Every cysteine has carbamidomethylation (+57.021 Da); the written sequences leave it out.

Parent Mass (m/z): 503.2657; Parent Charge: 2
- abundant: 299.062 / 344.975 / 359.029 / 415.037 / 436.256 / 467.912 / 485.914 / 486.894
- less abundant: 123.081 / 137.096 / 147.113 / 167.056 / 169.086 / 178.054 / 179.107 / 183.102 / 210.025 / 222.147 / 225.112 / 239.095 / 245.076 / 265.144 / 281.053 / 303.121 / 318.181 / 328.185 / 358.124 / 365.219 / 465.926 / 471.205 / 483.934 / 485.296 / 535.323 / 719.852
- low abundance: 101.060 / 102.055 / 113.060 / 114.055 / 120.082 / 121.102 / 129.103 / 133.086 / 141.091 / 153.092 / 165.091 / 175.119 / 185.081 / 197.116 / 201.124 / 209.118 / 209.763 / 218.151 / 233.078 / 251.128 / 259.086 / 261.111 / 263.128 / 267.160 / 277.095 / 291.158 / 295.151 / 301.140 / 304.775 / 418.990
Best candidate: [Acetyl]-AEDLVAFAK [good, 90%]
Molecular formula: C46H72N10O15 | Theoretical neutral mass: 1004.5179 Da | Error: -1.0 ppm | Intensity explained: 12% | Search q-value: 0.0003 | Source protein: Uncharacterized protein (CHLRE_17g696350v5, A8IQZ0) | Organism: Chlamydomonas reinhardtii
Identified fragments: 147.113 (y(1)), 218.151 (y(2)), 365.219 (y(3)), 436.256 (y(4)), 535.323 (y(5)), 114.055 (b(1)), 358.124 (b(3)), 471.205 (b(4)), 129.103 (y(1)-H2O), 201.124 (y(2)-NH3), 102.055 (immonium E), 120.082 (immonium F)

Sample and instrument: Source species: Chlamydomonas reinhardtii. Recorded for this sample: material: isolated lipid droplets; treatment: nitrogen starvation; genotype: abhd1-2 knockout. The protease here was trypsin. Tandem mass spectra were obtained on Q Exactive HF.